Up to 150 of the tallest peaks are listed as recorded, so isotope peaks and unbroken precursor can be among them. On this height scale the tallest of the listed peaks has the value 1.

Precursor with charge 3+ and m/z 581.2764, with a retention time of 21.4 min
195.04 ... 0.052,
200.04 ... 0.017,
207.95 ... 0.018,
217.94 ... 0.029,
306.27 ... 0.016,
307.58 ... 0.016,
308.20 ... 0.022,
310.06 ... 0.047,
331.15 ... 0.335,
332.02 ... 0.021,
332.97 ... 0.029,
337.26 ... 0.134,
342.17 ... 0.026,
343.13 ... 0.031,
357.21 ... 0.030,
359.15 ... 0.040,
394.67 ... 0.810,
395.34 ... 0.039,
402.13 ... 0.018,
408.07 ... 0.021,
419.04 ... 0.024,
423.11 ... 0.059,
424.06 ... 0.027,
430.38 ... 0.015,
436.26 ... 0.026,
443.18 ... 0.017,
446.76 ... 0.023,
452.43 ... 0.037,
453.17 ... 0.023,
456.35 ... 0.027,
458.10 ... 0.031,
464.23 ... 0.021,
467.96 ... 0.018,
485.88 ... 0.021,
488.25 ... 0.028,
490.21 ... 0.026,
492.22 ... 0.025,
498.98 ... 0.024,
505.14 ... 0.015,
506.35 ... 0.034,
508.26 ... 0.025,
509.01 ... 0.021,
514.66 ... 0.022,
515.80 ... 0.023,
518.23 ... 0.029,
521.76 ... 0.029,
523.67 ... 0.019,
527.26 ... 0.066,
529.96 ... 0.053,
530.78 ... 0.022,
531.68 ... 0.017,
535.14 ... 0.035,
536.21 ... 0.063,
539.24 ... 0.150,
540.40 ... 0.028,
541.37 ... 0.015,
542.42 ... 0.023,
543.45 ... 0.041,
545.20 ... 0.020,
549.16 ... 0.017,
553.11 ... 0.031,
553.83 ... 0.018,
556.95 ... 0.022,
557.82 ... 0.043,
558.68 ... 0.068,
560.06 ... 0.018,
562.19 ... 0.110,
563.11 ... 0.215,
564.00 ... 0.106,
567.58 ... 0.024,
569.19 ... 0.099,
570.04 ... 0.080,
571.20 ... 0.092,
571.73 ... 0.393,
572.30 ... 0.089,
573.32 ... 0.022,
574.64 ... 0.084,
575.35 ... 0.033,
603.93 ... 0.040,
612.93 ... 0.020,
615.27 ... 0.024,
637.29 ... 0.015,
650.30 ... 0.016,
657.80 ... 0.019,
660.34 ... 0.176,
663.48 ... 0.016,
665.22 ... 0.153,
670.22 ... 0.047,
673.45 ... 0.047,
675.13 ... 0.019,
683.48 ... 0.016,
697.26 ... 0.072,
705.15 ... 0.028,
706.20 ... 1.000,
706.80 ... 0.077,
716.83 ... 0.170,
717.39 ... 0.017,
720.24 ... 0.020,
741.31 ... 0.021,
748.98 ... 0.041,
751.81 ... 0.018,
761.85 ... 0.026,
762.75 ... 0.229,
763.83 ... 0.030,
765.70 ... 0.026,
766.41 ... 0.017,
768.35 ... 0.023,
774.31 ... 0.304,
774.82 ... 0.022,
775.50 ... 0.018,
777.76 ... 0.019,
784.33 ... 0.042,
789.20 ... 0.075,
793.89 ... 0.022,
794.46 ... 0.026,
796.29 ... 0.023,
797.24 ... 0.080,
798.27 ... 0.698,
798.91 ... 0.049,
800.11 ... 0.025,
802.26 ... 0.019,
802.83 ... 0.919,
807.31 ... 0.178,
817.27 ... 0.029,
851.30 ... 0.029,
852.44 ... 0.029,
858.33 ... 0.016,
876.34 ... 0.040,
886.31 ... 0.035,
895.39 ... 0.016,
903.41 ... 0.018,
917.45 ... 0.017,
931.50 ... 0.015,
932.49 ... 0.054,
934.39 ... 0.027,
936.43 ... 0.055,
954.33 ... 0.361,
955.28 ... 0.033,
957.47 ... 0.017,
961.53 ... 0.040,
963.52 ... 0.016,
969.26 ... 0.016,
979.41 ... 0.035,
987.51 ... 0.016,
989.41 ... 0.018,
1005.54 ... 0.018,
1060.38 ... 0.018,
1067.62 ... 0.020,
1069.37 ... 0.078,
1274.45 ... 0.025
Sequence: HGDLLECADDRADLAK (prob. 99%)
PTMs: none
Elemental formula: C71H116N22O27S
Theoretical neutral mass: 1740.8101 Da
Matched intensity: 55%
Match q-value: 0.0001
Cleavage: one end was not made by the enzyme
Stretches of unproven order: A8-D9, R11-D13
Fragment annotation: 331.15 y3; 673.45 y6; 337.26 y6²⁺; 394.67 y7²⁺; 539.24 y10²⁺; 660.34 y12²⁺; 716.83 y13²⁺; 774.31 y14²⁺; 802.83 y15²⁺; 195.04 b2; 310.06 b3; 423.11 b4; 536.21 b5; 665.22 b6; 768.35 b7; 954.33 b9; 1069.37 b10; 706.20 b13²⁺; 762.75 b14²⁺; 798.27 b15²⁺; 955.28 b9+i

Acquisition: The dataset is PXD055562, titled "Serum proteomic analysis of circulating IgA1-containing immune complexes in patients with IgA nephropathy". The material is from Homo sapiens. Proteolysis was carried out with trypsin. The instrument used was LTQ Orbitrap Velos. Fragment masses are of low resolution, good to about 0.5 m/z.